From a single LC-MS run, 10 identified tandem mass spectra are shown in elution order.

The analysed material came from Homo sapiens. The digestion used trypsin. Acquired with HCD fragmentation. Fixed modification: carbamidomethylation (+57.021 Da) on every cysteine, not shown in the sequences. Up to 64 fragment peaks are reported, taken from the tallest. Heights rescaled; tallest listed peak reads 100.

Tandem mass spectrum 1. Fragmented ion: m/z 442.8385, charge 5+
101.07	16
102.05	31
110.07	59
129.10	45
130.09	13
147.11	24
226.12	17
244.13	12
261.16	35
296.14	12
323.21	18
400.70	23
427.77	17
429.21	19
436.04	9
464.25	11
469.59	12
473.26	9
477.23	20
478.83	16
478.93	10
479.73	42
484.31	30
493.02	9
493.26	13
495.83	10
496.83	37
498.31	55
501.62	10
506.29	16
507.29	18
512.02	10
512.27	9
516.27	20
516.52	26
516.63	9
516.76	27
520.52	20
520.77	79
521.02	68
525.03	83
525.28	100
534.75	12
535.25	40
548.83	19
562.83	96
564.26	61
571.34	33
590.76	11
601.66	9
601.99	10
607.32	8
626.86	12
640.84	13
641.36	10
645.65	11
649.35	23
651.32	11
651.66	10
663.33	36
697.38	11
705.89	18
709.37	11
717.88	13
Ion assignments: 147.11 y1 +K, 261.16 y2 +N, 477.23 y4 +SE, 564.26 y5 +S, 663.33 y6 +V, 400.70 y7²⁺ +H, 429.21 y8²⁺ +G, 479.73 y9²⁺ +T, 498.31 b8²⁺, 562.83 b9²⁺ +E, 626.86 b10²⁺ +Q, 705.89 b12²⁺ +TG, 129.10 y1-H2O, 130.09 y1-NH3, 244.13 y2-NH3, 534.75 y10-H2O²⁺, 535.25 y10-NH3²⁺, 697.38 b12-NH3²⁺, 296.14 internal TGH, 101.07 imm(Q), 102.05 imm(E), 110.07 imm(H)
Likeliest peptide: IQRNLRTLEQTGHVSSENK
Posterior probability: 99%
Competing matches: -
Mods: none
Protein: Ras GTPase-activating-like protein IQGAP2 (IQGAP2, Q13576)
Location: 1374-1392

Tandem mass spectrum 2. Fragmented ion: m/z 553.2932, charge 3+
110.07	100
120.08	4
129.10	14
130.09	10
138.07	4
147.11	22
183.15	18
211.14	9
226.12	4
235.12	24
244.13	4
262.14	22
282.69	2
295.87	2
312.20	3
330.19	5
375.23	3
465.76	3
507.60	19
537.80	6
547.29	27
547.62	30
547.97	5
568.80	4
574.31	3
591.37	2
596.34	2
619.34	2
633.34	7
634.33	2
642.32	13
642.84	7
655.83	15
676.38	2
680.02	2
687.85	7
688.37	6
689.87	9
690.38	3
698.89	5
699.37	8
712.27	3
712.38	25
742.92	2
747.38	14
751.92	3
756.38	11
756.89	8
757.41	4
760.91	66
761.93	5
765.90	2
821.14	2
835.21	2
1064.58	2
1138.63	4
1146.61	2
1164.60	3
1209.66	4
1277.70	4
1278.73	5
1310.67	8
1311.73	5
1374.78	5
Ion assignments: 147.11 y1 +K, 262.14 y2 +D, 375.23 y3 +L, 1310.67 y12, 655.83 y12²⁺, 712.38 y13²⁺ +L, 760.91 y14²⁺ +P, 507.60 y14³⁺, 235.12 b2 +HP, 634.33 b6, 568.80 b11²⁺, 642.32 b12²⁺ +F, 756.38 b14²⁺ +LD, 129.10 y1-H2O, 130.09 y1-NH3, 244.13 y2-H2O, 330.19 b3-H2O, 689.87 b13-H2O²⁺, 747.38 b14-H2O²⁺, 547.29 precursor-H2O³⁺, 547.62 precursor-NH3³⁺, 183.15 internal PL-CO, 211.14 internal PL, 110.07 imm(H), 120.08 imm(F)
Likeliest peptide: HPLTANASRSTFLDK
Posterior probability: 99%
Competing matches: -
Mods: none
Protein: 1-phosphatidylinositol 4,5-bisphosphate phosphodiesterase beta-2 (PLCB2, Q00722)
Location: 136-150

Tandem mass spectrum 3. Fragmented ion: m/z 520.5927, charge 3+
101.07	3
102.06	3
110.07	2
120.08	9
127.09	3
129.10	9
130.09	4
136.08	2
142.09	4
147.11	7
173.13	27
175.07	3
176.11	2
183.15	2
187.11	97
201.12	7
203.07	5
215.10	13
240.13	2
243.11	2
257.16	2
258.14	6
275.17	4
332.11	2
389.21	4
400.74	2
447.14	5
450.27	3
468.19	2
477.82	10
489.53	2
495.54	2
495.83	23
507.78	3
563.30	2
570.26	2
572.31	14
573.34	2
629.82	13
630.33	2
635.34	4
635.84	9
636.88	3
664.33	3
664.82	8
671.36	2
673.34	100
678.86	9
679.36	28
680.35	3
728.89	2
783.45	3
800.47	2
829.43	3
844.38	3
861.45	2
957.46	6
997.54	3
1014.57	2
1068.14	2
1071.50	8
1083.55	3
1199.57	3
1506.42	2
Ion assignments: 147.11 y1 +K, 275.17 y2 +Q, 389.21 y3 +N, 573.34 y5 +AI, 800.47 y7 +AR, 400.74 y7²⁺, 450.27 y8²⁺ +V, 1014.57 y9 +D, 507.78 y9²⁺, 572.31 y10²⁺ +E, 629.82 y11²⁺ +D, 673.34 y12²⁺ +S, 215.10 b2 +DV, 129.10 y1-H2O, 130.09 y1-NH3, 257.16 y2-H2O, 258.14 y2-NH3, 783.45 y7-NH3, 997.54 y9-NH3, 563.30 y10-H2O²⁺, 664.33 y12-H2O²⁺, 664.82 y12-NH3²⁺, 187.11 a2, 175.07 internal SD-CO, 203.07 internal SD, 243.11 internal NQ, 332.11 internal SDE, 447.14 internal SDED, 101.07 imm(Q), 102.06 imm(E)
Likeliest peptide: DVSDEDVARAINQK
Posterior probability: 99%
Competing matches: -
Mods: none
Protein: Vacuolar protein sorting-associated protein 16 homolog (VPS16, Q9H269)
Location: 497-510

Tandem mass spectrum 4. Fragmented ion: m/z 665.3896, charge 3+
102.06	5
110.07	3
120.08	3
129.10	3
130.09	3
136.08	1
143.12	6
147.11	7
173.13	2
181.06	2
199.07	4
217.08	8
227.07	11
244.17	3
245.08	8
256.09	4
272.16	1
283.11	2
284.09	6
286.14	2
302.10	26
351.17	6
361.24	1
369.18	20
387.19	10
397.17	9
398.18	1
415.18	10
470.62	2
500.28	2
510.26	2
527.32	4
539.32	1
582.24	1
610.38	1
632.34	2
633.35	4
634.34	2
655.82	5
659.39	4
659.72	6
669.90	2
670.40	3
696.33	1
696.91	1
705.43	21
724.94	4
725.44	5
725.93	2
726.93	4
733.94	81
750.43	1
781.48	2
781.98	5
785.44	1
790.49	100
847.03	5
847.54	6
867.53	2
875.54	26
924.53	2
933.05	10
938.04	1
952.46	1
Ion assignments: 147.11 y1 +K, 361.24 y3 +TL, 705.43 y12²⁺, 733.94 y13²⁺ +G, 790.49 y14²⁺ +L, 847.03 y15²⁺ +I, 875.54 y16²⁺ +G, 933.05 y17²⁺ +D, 245.08 b2 +ED, 302.10 b3 +G, 415.18 b4 +I, 924.53 b17²⁺, 129.10 y1-H2O, 130.09 y1-NH3, 696.91 y12-NH3²⁺, 724.94 y13-H2O²⁺, 781.48 y14-H2O²⁺, 781.98 y14-NH3²⁺, 227.07 b2-H2O, 284.09 b3-H2O, 397.17 b4-H2O, 510.26 b5-H2O, 102.06 a1, 217.08 a2, 387.19 a4, 286.14 internal DGI, 725.44 y13-H2O²⁺+i, 847.54 y15²⁺+i
Likeliest peptide: EDGILGPIIRAQVRDTLK
Posterior probability: 90%
Competing matches: -
Mods: none
Protein: Coagulation factor V (F5, P12259)
Location: 415-432

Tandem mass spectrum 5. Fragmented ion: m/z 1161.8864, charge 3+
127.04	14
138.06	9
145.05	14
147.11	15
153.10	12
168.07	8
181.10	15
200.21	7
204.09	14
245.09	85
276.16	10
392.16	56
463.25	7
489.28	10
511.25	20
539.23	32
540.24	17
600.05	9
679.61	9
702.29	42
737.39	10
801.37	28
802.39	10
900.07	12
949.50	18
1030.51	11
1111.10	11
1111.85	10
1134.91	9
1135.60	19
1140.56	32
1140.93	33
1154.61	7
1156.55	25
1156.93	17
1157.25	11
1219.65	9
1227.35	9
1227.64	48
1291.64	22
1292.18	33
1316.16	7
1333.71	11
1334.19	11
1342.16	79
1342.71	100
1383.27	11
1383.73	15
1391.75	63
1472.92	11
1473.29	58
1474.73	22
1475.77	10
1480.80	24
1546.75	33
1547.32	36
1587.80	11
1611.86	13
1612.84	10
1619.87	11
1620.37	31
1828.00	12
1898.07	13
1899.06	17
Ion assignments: 147.11 y1 +K, 276.16 y2 +E, 489.28 y4 +NV, 1291.64 y24²⁺, 1342.16 y25²⁺ +T, 1546.75 y28²⁺ +FYV, 245.09 b2 +PM[+15.9949], 392.16 b3 +F, 539.23 b4 +F, 702.29 b5 +Y, 801.37 b6 +V, 1227.64 y11-NH3, 181.10 b2-CH4SO, 1140.56 precursor-CH4SO³⁺
Likeliest peptide: PM[+15.9949]FFYVTQGQEEIASSGTSYLNRTEAANVEK
Posterior probability: 90%
Competing matches: -
Mods: oxidation on M2
Protein: Regulator of nonsense transcripts 1 (UPF1, Q92900)
Location: 756-786

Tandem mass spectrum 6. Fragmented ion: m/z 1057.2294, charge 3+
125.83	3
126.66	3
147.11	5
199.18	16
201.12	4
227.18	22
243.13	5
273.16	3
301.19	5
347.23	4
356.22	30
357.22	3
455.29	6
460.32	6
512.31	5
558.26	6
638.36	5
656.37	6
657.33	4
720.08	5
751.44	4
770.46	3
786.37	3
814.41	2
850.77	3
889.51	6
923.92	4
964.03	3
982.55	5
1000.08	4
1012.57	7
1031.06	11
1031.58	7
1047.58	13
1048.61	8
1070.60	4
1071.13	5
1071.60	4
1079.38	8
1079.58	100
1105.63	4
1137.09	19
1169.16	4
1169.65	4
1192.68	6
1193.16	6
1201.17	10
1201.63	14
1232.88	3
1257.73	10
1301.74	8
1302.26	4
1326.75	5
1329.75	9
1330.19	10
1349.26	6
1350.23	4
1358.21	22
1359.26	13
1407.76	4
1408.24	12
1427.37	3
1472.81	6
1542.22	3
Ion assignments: 147.11 y1 +K, 347.23 y3 +LS, 460.32 y4 +L, 889.51 y17²⁺, 982.55 y19²⁺ +GE, 1031.06 y20²⁺ +P, 1079.58 y21²⁺ +P, 1137.09 y22²⁺ +D, 1358.21 y27²⁺, 1407.76 y28²⁺ +V, 227.18 b2 +IL, 356.22 b3 +E, 455.29 b4 +V, 512.31 b5 +G, 656.37 b7 +GS, 357.22 y7-H2O²⁺, 1329.75 y13-CH4SO, 1047.58 y21-CH4SO²⁺, 638.36 b7-H2O, 751.44 b8-H2O, 199.18 a2, 201.12 internal SL, 243.13 internal LE
Likeliest peptide: ILEVGGSLQDPPGELAVTANSRM[+15.9949]SASILLSK
Posterior probability: 90%
Competing matches: -
Mods: oxidation on M23
Protein: Protein unc-45 homolog A (UNC45A, Q9H3U1)
Location: 347-377

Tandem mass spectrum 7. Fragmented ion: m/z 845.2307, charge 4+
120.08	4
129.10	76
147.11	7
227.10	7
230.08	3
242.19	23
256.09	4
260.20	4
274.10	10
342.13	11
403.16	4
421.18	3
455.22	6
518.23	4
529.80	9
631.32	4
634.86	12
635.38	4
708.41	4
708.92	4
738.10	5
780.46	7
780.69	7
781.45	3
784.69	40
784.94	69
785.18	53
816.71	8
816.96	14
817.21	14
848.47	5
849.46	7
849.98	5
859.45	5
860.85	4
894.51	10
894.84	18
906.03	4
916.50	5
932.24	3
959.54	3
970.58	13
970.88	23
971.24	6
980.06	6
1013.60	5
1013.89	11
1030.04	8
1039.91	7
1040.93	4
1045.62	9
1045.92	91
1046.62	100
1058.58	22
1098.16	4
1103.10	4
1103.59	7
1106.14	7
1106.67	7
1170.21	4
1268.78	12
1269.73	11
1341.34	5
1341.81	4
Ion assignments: 147.11 y1 +K, 260.20 y2 +L, 1106.14 y19²⁺, 894.51 y23³⁺, 1045.92 y27³⁺, 784.69 y27⁴⁺, 816.71 y28⁴⁺ +K, 242.19 b2 +LK, 816.96 b14²⁺, 1039.91 b27³⁺, 129.10 y1-H2O, 256.09 internal SGE-H2O, 274.10 internal SGE, 342.13 internal PED, 120.08 imm(F), 784.94 y27⁴⁺+i, 785.18 y27⁴⁺+2i, 894.84 y23³⁺+i
Likeliest peptide: LKPEDITQIQPQQLVLRLRSGEPQTFTLK as its M+1 isotope
Posterior probability: 90%
Competing matches: -
Mods: none
Protein: Integrin beta-1 (ITGB1, P05556)
Location: 106-134

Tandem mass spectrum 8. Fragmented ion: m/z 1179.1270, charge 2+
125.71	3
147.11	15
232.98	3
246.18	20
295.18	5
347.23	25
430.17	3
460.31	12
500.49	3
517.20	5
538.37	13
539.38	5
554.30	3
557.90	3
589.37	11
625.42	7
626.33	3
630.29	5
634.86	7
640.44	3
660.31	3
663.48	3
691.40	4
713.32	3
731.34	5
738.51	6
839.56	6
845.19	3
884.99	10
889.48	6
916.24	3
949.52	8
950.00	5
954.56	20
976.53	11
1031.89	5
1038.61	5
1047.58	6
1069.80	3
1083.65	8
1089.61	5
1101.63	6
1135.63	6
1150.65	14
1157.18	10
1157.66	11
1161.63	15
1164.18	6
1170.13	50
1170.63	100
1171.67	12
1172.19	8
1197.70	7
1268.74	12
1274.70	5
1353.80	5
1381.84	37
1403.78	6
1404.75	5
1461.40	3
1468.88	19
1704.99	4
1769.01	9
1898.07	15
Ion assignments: 147.11 y1 +K, 246.18 y2 +V, 347.23 y3 +T, 460.31 y4 +L, 538.37 b4, 954.56 b8, 626.33 b11-NH3²⁺, 1170.13 precursor-H2O²⁺, 1170.63 precursor-NH3²⁺
Likeliest peptide: [+42.0106]-IRLISLTDENALSGNEELTVK
Posterior probability: 90%
Competing matches: -
Mods: acetylation on the N-terminus
Protein: Endoplasmin (HSP90B1, P14625)
Location: 115-135

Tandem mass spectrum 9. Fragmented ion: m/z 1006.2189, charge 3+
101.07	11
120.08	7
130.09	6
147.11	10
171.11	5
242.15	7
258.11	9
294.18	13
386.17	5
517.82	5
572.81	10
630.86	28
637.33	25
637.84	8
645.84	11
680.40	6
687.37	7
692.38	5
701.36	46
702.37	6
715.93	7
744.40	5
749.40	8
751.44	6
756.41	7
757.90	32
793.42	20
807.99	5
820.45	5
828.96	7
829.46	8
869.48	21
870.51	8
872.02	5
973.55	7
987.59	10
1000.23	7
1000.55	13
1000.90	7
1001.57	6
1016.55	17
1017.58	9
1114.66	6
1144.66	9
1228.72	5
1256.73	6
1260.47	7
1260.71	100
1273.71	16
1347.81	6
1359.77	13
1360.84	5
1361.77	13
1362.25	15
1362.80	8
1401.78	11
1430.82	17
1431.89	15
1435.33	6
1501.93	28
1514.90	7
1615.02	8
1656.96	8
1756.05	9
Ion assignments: 147.11 y1 +K, 294.18 y2 +F, 517.82 y9²⁺, 1260.71 y11 +PE, 630.86 y11²⁺, 1359.77 y12 +V, 1430.82 y13 +A, 1000.55 y18²⁺, 171.11 b2 +VA, 242.15 b3 +A, 869.48 b8, 1016.55 b9 +F, 572.81 b10²⁺ +Q, 637.33 b11²⁺ +E, 701.36 b12²⁺ +Q, 757.90 b13²⁺ +L, 793.42 b14²⁺ +A, 130.09 y1-NH3, 870.51 y8-NH3, 1017.58 y9-NH3, 258.11 internal QE, 101.07 imm(Q), 120.08 imm(F)
Likeliest peptide: VAATRQEIFQEQLAAVPEFRGLGPLFK as its M+1 isotope
Posterior probability: 90%
Competing matches: -
Mods: none
Protein: Coatomer subunit gamma-1 (COPG1, Q9Y678)
Location: 605-631

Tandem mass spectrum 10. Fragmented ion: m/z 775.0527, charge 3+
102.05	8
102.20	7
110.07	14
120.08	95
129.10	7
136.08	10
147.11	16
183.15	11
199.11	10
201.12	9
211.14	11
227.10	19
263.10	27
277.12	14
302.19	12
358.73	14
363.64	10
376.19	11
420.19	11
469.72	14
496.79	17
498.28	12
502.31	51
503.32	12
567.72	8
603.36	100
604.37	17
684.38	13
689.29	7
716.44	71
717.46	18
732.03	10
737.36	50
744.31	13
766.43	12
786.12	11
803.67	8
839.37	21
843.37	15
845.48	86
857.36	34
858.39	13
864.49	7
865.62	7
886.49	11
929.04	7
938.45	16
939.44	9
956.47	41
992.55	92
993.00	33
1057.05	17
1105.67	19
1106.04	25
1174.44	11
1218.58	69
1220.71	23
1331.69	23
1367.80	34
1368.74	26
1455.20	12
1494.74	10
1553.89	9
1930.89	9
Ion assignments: 147.11 y1 +K, 502.31 y5, 603.36 y6 +T, 302.19 y6²⁺, 716.44 y7 +L, 358.73 y7²⁺, 845.48 y8 +E, 992.55 y9 +F, 737.36 y21³⁺, 211.14 b2 +IP, 857.36 b9, 129.10 y1-H2O, 183.15 a2, 199.11 internal PE-CO, 227.10 internal PE, 263.10 internal FD, 277.12 internal FE, 376.19 internal FDI, 102.05 imm(E), 120.08 imm(F)
Likeliest peptide: IPESGGDNSVFDIFELTGAARK
Posterior probability: 90%
Competing matches: -
Mods: none
Protein: Thrombospondin-1 (THBS1, P07996)
Location: 21-42